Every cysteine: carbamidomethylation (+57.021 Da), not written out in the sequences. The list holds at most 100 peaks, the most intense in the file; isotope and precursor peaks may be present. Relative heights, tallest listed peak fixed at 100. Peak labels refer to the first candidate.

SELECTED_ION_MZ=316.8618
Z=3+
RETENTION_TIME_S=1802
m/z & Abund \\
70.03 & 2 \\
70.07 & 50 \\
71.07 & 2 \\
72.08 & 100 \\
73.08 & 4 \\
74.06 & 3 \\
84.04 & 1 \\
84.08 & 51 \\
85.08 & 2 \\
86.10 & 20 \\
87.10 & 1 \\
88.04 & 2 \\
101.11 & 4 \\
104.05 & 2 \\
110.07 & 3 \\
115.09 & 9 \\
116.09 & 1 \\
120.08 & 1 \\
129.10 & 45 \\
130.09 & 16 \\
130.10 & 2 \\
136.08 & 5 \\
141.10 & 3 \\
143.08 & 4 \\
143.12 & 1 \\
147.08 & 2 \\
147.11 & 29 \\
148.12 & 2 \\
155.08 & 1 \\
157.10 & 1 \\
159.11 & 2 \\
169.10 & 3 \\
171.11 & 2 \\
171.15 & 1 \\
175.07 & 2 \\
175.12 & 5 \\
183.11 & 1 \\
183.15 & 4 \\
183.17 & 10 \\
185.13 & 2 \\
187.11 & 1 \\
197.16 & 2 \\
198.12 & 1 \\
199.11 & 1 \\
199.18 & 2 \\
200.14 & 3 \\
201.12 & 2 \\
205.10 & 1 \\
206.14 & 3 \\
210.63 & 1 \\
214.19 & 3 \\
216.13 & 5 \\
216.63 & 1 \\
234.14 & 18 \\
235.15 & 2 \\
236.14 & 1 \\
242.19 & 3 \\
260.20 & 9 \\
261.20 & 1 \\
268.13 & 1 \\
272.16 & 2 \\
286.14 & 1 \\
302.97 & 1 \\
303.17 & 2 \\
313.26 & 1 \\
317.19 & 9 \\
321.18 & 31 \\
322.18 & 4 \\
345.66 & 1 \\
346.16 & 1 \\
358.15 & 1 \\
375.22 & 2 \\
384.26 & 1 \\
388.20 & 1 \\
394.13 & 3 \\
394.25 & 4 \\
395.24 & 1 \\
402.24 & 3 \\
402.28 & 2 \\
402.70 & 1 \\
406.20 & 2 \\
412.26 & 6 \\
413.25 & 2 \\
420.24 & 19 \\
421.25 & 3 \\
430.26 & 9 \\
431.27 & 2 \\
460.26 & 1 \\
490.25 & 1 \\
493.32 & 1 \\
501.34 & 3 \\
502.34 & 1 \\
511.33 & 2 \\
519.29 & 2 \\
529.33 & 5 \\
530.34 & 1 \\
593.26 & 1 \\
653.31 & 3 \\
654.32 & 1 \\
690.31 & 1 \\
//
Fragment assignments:
immonium V	72.08
immonium V+i	73.08
y1²⁺	74.06
immonium K-NH3	84.08
immonium K-NH3+i	85.08
immonium L/I	86.10
immonium L/I+i	87.10
a1	101.11
y1-H2O	129.10
y1-NH3	130.09
y1-H2O+i	130.10
internal SS-CO	147.08
y1	147.11
y1+i	148.12
internal VS-CO	159.11
internal VS-H2O	169.10
internal SS	175.07
internal IS-H2O	183.11
internal VS	187.11
internal IS	201.12
y4²⁺	210.63
a2	214.19
y2-H2O	216.13
y2	234.14
y2+i	235.15
b2	242.19
y3-H2O	303.17
y3	321.18
y3+i	322.18
y4-H2O	402.24
b4-H2O	412.26
y4	420.24
y4+i	421.25
b4	430.26
b4+i	431.27
a5	501.34
a5+i	502.34
b5-H2O	511.33
b5	529.33
b5+i	530.34
Peptide candidates:
1. KISTVVSSK: 0.99
Formula: C41H77N11O14
Calculated monoisotopic mass: 947.5651 Da
Precursor error: -1.7 ppm
From protein: Signal recognition particle 14 kDa protein (SRP14, P37108)
Residues: 66-74
Organism: Homo sapiens
Stretches of unproven order: K1-I2, S3-T4

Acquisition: organism=Homo sapiens. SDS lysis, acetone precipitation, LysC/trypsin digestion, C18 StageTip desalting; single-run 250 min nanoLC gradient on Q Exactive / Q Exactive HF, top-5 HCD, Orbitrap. Proteolysis was carried out with trypsin. Dissociation method: HCD.